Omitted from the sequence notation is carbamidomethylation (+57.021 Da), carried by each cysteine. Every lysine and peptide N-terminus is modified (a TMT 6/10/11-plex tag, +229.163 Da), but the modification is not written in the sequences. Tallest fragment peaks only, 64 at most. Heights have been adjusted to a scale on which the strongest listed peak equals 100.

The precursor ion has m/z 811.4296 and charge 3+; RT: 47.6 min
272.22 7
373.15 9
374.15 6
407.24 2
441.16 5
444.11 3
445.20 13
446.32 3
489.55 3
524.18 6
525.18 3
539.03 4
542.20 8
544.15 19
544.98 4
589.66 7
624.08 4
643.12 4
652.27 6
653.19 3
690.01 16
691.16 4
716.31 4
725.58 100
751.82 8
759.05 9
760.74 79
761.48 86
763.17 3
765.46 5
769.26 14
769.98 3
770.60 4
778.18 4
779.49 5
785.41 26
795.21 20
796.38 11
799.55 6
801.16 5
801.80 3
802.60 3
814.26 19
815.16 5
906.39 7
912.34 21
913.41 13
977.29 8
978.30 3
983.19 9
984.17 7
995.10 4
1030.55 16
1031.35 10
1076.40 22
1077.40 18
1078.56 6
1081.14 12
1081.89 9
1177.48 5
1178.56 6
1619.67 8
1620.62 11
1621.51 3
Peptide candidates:
1. AVQYSGAAVTSGGAAVPSGGAATPR 0.99
Share of listed intensity explained: 54% | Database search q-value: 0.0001 | Organism: Mus musculus
Ion assignments: y3 = 373.15, y9^2 = 407.24, y4 = 444.11, b12-H2O^2 = 652.27, b13^2 = 690.01, b14^2 = 725.58, b15-H2O^2 = 751.82, b15^2 = 760.74, b5 = 778.18, y9-H2O = 795.21, y9-H2O 13C = 796.38, y19^2 = 799.55, b7 = 906.39, y10 = 912.34, y10 13C = 913.41, b8 = 977.29, b8 13C = 978.30, y11 = 983.19, b21^2 = 995.10, b22^2 = 1030.55, b9 = 1076.40, b9 13C = 1077.40, b23^2 = 1081.14, b10 = 1177.48, b16 = 1619.67

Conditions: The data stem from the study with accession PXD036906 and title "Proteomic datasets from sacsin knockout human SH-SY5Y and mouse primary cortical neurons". This one is from Mus musculus. The enzyme used for digestion was trypsin. Precursor fragmentation: CID. Low-resolution MS/MS; allow 0.5 m/z on fragment masses.